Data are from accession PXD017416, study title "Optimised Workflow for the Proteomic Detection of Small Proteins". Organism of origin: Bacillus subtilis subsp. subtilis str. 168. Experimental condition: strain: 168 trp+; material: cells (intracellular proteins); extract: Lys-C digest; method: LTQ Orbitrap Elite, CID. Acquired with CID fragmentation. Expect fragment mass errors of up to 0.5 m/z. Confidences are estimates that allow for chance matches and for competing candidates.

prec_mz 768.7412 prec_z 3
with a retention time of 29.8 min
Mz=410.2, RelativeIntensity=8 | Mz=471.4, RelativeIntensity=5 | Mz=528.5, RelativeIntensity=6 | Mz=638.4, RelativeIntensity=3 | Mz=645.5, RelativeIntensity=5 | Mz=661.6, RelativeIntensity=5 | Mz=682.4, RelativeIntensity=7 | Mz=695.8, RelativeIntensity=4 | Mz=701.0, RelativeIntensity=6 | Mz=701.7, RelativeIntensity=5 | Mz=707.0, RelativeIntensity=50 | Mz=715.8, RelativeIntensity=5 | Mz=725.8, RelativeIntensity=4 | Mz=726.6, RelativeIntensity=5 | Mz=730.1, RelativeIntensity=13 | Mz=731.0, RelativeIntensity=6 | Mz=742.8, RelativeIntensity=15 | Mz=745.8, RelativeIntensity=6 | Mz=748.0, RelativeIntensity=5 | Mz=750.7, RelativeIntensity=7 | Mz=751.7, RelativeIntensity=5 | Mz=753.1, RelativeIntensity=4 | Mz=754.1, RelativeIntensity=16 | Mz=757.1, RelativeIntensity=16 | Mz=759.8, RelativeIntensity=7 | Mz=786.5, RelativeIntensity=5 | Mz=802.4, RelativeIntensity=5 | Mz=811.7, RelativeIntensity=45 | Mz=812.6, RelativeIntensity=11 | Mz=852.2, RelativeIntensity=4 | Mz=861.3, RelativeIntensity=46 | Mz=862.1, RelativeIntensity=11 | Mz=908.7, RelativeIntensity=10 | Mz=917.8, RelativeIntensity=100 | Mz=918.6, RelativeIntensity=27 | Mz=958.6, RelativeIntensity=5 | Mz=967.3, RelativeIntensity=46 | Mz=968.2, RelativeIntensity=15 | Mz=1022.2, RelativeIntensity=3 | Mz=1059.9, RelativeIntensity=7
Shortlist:
- ADGQVLVYHDIIGHGVERTPK - 0.90
Modifications: none
Chemical formula: C102H162N30O31
Precursor mass error: -0.2 ppm
Matched intensity: 58%
Cleavages seen: 8 of 20
Order taken from the database: A1-D2, G3-Q4, D10-H14, G15-K21
Peak labels: 786.5 = y7; 661.6 = y12(2+); 730.1 = y13(2+) +H; 811.7 = y14(2+) +Y; 861.3 = y15(2+) +V; 917.8 = y16(2+) +L; 967.3 = y17(2+) +V; 707.0 = y19(3+) +GQ; 471.4 = b5; 908.7 = y16-H2O(2+)